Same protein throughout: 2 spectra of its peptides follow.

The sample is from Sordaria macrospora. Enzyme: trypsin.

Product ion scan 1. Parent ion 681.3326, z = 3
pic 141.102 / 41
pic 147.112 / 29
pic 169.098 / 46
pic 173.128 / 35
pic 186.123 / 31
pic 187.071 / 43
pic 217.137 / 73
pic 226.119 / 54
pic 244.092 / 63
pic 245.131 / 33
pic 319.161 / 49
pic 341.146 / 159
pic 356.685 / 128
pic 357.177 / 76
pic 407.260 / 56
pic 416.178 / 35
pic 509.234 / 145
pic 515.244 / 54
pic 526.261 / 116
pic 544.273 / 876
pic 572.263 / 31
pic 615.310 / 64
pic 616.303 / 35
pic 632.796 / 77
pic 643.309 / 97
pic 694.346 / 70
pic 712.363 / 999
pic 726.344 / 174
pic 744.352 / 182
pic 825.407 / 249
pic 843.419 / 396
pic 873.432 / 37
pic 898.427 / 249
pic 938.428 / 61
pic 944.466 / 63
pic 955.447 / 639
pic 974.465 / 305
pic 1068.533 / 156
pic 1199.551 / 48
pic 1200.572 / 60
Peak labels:
m/z 712.363: y7
m/z 544.273: y5
m/z 955.447: y10
m/z 843.419: b9
m/z 974.465: b10
m/z 898.427: y9
m/z 825.407: b9-H2O
m/z 744.352: b8
m/z 726.344: b8-H2O
m/z 341.146: internal PQN[Deamidated]
m/z 1068.533: y11
m/z 509.234: internal PAPQN[Deamidated]
m/z 356.685: y7 2+
m/z 526.261: y11-NH3 2+
m/z 643.309: b7
m/z 357.177: internal LGGE
m/z 217.137: internal ML-CO
m/z 615.310: y6
m/z 244.092: internal QN[Deamidated]
m/z 938.428: y10-NH3
m/z 226.119: internal PQ
m/z 515.244: b5
m/z 319.161: y3
m/z 169.098: internal PA
m/z 187.071: internal EG
m/z 141.102: internal PA-CO
m/z 245.131: internal ML
m/z 572.263: b6
m/z 186.123: y2-H2O
m/z 147.112: y1
Sequence: AGKEEGATVMLGGEPAPQN[Deamidated]GK [98%]

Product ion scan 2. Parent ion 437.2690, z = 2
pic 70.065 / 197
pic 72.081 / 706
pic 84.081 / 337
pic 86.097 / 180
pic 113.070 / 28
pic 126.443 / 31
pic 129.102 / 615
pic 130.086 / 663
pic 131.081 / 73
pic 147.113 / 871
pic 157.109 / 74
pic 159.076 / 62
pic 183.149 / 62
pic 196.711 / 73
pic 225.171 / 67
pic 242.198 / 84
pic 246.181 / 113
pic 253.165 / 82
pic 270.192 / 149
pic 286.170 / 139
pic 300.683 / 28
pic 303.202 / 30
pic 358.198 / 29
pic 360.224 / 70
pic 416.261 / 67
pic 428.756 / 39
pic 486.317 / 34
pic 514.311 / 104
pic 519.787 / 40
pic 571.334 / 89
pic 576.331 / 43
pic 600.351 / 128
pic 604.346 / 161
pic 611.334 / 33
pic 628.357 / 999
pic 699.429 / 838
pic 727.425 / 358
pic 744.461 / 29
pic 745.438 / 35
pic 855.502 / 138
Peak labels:
m/z 628.357: b6
m/z 147.113: y1
m/z 699.429: a7
m/z 72.081: imm(V)
m/z 130.086: y1-NH3
m/z 129.102: y1-H2O
m/z 727.425: b7
m/z 84.081: imm(K-NH3)
m/z 70.065: imm(P)
m/z 86.097: imm(L/I)
m/z 604.346: y6
m/z 270.192: b2
m/z 286.170: b5 2+
m/z 246.181: y2
m/z 514.311: b4
m/z 571.334: b5
m/z 242.198: a2
m/z 253.165: b2-NH3
m/z 360.224: y4
m/z 428.756: precursor-NH3 2+
m/z 486.317: a4
m/z 611.334: b6-NH3
m/z 303.202: y3
Sequence: RIPFGGVK [99%]

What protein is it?
aldehyde dehydrogenase (NAD(+)) (SMACR_06449, A0A8S8ZH80).

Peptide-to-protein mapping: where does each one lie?
AGKEEGATVMLGGEPAPQNGK (405-425), RIPFGGVK (510-517).

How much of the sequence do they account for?
The coverage comes to 29 of 545 residues, or 5%.